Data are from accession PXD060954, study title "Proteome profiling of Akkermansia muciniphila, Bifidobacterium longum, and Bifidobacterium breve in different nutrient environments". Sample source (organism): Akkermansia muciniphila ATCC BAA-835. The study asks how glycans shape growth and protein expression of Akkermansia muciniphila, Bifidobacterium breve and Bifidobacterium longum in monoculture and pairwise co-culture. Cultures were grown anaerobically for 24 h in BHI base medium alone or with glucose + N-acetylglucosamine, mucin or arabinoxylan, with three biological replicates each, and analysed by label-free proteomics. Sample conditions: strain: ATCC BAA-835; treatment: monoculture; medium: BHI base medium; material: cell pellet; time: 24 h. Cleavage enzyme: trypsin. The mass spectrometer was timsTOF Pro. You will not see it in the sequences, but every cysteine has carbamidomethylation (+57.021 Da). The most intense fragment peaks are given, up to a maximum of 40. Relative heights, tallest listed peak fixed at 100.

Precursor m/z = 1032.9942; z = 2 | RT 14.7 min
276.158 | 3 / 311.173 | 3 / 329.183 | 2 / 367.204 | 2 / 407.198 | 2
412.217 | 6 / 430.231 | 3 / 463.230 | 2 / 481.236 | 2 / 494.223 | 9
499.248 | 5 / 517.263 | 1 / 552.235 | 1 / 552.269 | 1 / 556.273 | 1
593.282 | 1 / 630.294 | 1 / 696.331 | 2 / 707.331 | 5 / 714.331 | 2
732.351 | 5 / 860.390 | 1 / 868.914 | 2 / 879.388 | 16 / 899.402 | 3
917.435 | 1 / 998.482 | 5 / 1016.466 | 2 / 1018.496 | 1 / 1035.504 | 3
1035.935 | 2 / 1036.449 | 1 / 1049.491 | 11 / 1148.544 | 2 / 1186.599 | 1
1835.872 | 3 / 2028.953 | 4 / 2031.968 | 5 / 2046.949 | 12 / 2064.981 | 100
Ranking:
- GATVTSTNGQVGIGDNVSMEK - 99%
PTMs: none
Formula: C83H141N25O34S
Calculated mass: 2063.9793 Da
Precursor mass error: -2.7 ppm
Bonds covered: 12 of 20
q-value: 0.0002
From protein: Outer membrane autotransporter barrel domain protein (Amuc_0687, B2UPY9)
Protein positions: 146-166
Protein's organism: Akkermansia muciniphila
Specificity: one end was not made by the enzyme
Stretches of unproven order: G1-T3, T7-N8, G9-Q10, G12-I13, G14-D15, N16-V17, E20-K21
Fragment matches: 276.158 (y2), 311.173 (b4-H2O), 329.183 (b4), 407.198 (y3), 412.217 (b5-H2O), 430.231 (b5), 494.223 (y4), 499.248 (b6-H2O), 517.263 (b6), 630.294 (y12-NH3^2), 707.331 (y6), 714.331 (b8-H2O), 732.351 (b8), 860.390 (y17-NH3^2), 868.914 (y17^2), 879.388 (y8), 917.435 (b10), 998.482 (b11-H2O), 1049.491 (y10), 1148.544 (y11), 1186.599 (b13), 1835.872 (y18), 2064.981 (parent)